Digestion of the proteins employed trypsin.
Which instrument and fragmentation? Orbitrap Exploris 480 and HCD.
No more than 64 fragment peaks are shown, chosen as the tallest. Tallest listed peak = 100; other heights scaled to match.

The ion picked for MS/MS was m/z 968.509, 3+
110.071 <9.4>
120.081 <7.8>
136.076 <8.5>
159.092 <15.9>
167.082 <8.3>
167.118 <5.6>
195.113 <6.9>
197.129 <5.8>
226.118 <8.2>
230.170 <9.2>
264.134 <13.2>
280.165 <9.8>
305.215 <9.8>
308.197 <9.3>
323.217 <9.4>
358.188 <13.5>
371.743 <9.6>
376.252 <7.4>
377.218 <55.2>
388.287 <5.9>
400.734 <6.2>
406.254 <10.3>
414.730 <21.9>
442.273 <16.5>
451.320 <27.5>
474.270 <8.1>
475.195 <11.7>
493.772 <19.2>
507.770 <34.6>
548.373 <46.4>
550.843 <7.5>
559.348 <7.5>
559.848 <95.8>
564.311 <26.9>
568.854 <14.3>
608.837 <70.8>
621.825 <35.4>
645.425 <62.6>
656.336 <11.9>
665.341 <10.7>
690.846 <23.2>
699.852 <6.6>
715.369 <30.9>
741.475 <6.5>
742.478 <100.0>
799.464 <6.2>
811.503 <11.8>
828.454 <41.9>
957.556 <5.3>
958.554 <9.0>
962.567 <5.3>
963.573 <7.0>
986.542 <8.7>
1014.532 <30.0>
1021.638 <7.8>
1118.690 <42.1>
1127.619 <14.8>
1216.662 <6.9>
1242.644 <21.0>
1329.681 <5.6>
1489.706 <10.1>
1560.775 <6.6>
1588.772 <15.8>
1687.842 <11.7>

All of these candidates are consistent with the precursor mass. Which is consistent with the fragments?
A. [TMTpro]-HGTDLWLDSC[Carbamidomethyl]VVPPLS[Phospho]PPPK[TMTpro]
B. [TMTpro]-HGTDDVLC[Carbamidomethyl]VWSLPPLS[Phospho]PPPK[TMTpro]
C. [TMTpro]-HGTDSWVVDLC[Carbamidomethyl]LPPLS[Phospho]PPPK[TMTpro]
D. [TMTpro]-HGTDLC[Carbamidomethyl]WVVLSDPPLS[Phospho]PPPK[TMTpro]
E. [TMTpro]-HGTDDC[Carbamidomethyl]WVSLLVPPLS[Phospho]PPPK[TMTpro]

A ([TMTpro]-HGTDLWLDSC[Carbamidomethyl]VVPPLS[Phospho]PPPK[TMTpro]). Matching the b and y ions to the spectrum gives 24 for A, 12 for B, 12 for C, 14 for D and 14 for E.

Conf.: 99%
Peak identities: 742.48: y(4), 559.85: y(8)-H3PO4^2+, 608.84: y(8)^2+, 645.43: y(3), 548.37: y(2), 1118.69: y(8)-H3PO4, 828.45: b(5), 621.83: b(8)^2+, 507.77: b(6)^2+, 715.37: b(4), 1014.53: b(6), 451.32: y(1), 564.31: b(7)^2+, 414.73: b(5)^2+, 1242.64: b(8), 442.27: b(1), 159.09: imm W, 1588.77: b(11), 1127.62: b(7), 358.19: b(4)^2+, 656.34: b(9)-H2O^2+, 811.50: y(5)-H3PO4, 475.20: int(PPLS[Phospho]), 1687.84: b(12), 665.34: b(9)^2+, 406.25: y(5)-H3PO4^2+, 1489.71: b(10), 305.22: tag ion, 371.74: y(4)^2+, 323.22: y(3)^2+, 110.07: imm H, 308.20: int(PPL), 986.54: a(6), 1021.64: y(7)-H3PO4, 1216.66: y(8), 195.11: int(PP), 1560.78: a(11), 197.13: int(VP), 167.12: int(PP-CO), 1329.68: b(9)